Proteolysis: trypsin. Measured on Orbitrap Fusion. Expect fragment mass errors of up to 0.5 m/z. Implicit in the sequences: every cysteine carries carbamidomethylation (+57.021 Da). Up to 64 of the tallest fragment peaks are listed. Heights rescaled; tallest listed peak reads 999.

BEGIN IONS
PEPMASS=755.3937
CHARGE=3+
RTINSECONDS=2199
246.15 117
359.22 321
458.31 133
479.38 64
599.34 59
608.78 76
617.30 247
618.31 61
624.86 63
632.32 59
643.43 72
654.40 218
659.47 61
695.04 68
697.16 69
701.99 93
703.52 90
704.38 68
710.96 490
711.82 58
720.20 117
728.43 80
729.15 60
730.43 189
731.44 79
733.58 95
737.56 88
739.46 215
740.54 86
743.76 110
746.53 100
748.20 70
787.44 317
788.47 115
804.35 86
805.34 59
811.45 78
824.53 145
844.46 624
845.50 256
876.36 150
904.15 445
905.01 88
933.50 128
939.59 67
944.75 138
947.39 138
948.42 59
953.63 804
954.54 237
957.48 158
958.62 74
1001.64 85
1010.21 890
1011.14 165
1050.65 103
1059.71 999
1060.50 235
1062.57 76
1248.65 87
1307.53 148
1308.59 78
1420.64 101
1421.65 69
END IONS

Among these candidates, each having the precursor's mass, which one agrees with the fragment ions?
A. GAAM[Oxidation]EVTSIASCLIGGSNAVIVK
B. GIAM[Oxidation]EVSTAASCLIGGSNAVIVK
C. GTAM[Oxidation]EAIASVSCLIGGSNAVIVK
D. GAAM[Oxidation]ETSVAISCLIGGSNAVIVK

Answer: B

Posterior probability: 0.99
Peak identities: 1059.71 [b22 2+], 1010.21 [b21 2+], 953.63 [b20 2+], 844.46 [y9], 710.96 [b14 2+], 904.15 [b19 2+], 359.22 [y3], 787.44 [y8], 845.50 [y9 isotope], 617.30 [b6], 654.40 [b13 2+], 739.46 [b15 2+], 730.43 [y7], 957.48 [y10], 876.36 [b9], 1307.53 [b13], 824.53 [y17 2+], 947.39 [b10], 458.31 [y4], 246.15 [y2], 788.47 [y8 isotope], 1050.65 [b22-H2O 2+], 1420.64 [b14], 701.99 [b14-H2O 2+], 731.44 [y7 isotope], 811.45 [b17 2+], 1308.59 [b13 isotope], 958.62 [y10 isotope], 643.43 [y6], 1421.65 [b14 isotope], 695.04 [y14 2+], 939.59 [y10-H2O], 479.38 [y10 2+], 659.47 [y13 2+], 618.31 [b6 isotope], 599.34 [b6-H2O], 948.42 [b10 isotope]